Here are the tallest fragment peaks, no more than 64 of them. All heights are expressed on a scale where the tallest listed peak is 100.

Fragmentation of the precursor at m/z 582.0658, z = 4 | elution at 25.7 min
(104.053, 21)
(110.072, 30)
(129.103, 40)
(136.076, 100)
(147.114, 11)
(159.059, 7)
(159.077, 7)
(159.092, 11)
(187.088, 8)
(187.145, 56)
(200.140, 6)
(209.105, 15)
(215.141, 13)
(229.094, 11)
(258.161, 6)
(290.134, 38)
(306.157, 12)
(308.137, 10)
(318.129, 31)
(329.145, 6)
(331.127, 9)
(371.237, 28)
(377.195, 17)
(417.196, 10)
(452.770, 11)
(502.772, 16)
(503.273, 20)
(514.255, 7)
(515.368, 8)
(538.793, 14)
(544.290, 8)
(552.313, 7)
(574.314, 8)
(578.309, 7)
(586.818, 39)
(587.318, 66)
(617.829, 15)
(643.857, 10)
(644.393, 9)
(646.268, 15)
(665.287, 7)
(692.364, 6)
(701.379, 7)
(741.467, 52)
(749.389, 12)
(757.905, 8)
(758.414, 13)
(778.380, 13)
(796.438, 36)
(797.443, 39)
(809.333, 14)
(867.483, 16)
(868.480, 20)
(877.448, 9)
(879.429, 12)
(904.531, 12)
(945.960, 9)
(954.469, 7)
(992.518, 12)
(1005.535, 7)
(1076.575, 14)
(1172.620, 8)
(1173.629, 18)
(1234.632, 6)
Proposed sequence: TLSDHPVELVSAGDYPEVLRK (0.90)
Modified residues: none
Molecular formula: C103H165N27O34
Precursor mass error: +14.1 ppm
Explained intensity: 41%
Backbone bonds with an ion: 11 of 20
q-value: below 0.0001
Precursor neutral mass: 2324.234 Da
Order taken from the database: T1-L2, S3-D4, H5-E8, G13-D14, P16-E17, V18-R20
Fragment annotation:
(104.053, 21) = ?
(110.072, 30) = immonium H
(129.103, 40) = y_1-H2O+
(136.076, 100) = immonium Y
(147.114, 11) = y_1+
(159.059, 7) = ?
(159.077, 7) = ?
(159.092, 11) = ?
(187.088, 8) = ?
(187.145, 56) = a_2+
(200.140, 6) = y_3-NH3++
(209.105, 15) = ?
(215.141, 13) = b_2+
(229.094, 11) = ?
(258.161, 6) = ?
(290.134, 38) = ?
(306.157, 12) = ?
(308.137, 10) = ?
(318.129, 31) = ?
(329.145, 6) = ?
(331.127, 9) = internal SAGD
(371.237, 28) = y_6++
(377.195, 17) = ?
(417.196, 10) = b_4+
(452.770, 11) = y_7++
(502.772, 16) = ?
(503.273, 20) = ?
(514.255, 7) = ?
(515.368, 8) = y_4+
(538.793, 14) = y_9++
(544.290, 8) = ?
(552.313, 7) = ?
(574.314, 8) = y_10++
(578.309, 7) = ?
(586.818, 39) = ?
(587.318, 66) = ?
(617.829, 15) = y_11++
(643.857, 10) = ?
(644.393, 9) = ?
(646.268, 15) = ?
(665.287, 7) = ?
(692.364, 6) = ?
(701.379, 7) = ?
(741.467, 52) = y_6+
(749.389, 12) = ?
(757.905, 8) = ?
(758.414, 13) = ?
(778.380, 13) = ?
(796.438, 36) = ?
(797.443, 39) = ?
(809.333, 14) = ?
(867.483, 16) = ?
(868.480, 20) = ?
(877.448, 9) = ?
(879.429, 12) = b_8+
(904.531, 12) = y_7+
(945.960, 9) = ?
(954.469, 7) = ?
(992.518, 12) = b_9+
(1005.535, 7) = ?
(1076.575, 14) = y_9+
(1172.620, 8) = ?
(1173.629, 18) = ?
(1234.632, 6) = ?
Further peaks fit a co-eluting peptide: MWVNDYNNLPAHAPFGGYKK, 4+, precursor 581.29. Ions: b_2+ 318.129, b_5+ 646.268, y_7+ 796.438, b_6+ 809.333, y_8+ 867.483

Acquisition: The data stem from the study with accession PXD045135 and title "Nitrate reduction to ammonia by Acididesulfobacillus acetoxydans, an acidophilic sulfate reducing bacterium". The sample was obtained from Acididesulfobacillus acetoxydans. Digested with trypsin. Acquisition details: instrument Orbitrap Exploris 480, fragmentation HCD.